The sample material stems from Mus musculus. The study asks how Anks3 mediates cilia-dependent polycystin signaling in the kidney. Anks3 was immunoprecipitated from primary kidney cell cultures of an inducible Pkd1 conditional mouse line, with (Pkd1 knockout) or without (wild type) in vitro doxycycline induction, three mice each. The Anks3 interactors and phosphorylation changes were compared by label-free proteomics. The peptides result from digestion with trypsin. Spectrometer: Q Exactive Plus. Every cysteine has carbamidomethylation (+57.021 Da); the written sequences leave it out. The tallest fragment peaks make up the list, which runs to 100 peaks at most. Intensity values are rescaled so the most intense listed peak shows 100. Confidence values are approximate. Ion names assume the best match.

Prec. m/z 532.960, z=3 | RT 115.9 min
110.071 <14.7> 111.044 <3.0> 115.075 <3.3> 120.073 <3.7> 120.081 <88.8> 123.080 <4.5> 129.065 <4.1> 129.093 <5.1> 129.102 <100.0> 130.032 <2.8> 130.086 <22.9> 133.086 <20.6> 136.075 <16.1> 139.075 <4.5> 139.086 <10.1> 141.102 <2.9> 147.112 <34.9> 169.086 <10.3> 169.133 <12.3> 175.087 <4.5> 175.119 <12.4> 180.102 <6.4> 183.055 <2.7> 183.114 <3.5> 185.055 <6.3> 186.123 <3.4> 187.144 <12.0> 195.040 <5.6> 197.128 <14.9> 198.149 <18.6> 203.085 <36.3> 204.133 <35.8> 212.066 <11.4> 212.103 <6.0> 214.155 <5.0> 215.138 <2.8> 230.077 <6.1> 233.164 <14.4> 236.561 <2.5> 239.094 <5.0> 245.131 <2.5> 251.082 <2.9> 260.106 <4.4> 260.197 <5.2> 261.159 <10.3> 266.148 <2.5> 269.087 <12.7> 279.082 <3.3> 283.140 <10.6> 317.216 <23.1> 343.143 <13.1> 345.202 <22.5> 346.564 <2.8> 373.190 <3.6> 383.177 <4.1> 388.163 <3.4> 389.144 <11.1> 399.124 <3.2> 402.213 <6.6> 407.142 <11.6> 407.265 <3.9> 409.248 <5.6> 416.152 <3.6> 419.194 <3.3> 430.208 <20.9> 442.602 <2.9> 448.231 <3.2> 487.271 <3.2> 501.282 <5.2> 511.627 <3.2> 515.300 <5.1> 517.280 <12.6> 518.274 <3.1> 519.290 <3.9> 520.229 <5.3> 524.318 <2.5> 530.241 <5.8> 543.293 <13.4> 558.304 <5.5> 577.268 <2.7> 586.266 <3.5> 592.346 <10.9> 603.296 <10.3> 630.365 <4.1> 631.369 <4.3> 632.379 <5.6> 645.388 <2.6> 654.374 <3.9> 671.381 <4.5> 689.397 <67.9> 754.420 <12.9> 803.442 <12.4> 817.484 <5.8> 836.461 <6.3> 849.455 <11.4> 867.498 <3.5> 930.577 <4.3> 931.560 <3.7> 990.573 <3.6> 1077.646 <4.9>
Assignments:
- 147.112: y1
- 260.197: y2
- 407.265: y3
- 204.133: y3++
- 592.346: y6
- 689.397: y7
- 345.202: y7++
- 817.484: y8
- 409.248: y8++
- 930.577: y9
- 1077.646: y10
- 279.082: b2
- 407.142: b3
- 520.229: b4
- 129.102: y1-H2O
- 130.086: y1-NH3
- 343.143: b3-CH4SO
- 603.296: b5-CH4SO
- 511.627: p-CH4SO+++
- 212.103: int. PGG
- 283.140: int. PGGA
- 430.208: int. PGGAF
- 543.293: int. PGGAFI
- 120.081: F immonium
Peptide call: MM[+15.9949]QIFIKPGGAFIK
Reliability: low, 55%
Alternatives: M[+15.9949]MQIFIKPGGAFIK - low, 45%
These differ only in where the modification sits.
Measured neutral mass: 1595.858 Da